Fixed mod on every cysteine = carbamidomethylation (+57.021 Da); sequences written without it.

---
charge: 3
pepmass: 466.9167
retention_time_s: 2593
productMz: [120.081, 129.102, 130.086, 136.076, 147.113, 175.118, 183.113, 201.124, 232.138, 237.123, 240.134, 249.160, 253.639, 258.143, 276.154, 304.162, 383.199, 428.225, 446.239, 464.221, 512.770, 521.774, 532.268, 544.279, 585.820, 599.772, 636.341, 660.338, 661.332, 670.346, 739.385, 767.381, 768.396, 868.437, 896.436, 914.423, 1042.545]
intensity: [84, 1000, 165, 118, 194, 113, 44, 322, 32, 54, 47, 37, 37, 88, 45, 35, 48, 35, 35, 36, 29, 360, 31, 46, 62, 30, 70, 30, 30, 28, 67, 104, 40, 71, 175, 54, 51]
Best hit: DLKPERPVGMEK
Posterior probability: 99%
Close rivals: none in contention
Modifications: none
Formula: C60H103N17O19S
Intensity explained: 62%
Backbone bonds with an ion: 6 of 11
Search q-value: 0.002
From protein: Cation-independent mannose-6-phosphate receptor (Igf2r, G3V824)
Residues: 990-1001
Stretches of unproven order: D1-L2, P4-R6, P7-V8, G9-M10
Fragment ions: {"147.113": "y1+", "276.154": "y2+", "464.221": "y4+", "660.338": "y6+", "1042.545": "y9+", "521.774": "y9++", "585.820": "y10++", "129.102": "y1-H2O+", "130.086": "y1-NH3+", "258.143": "y2-H2O+", "512.770": "y9-H2O++", "201.124": "a2+"}

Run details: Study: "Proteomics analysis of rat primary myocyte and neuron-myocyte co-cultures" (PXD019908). Species of origin: Rattus norvegicus. Digestion: trypsin. Instrument for these spectra: Q Exactive.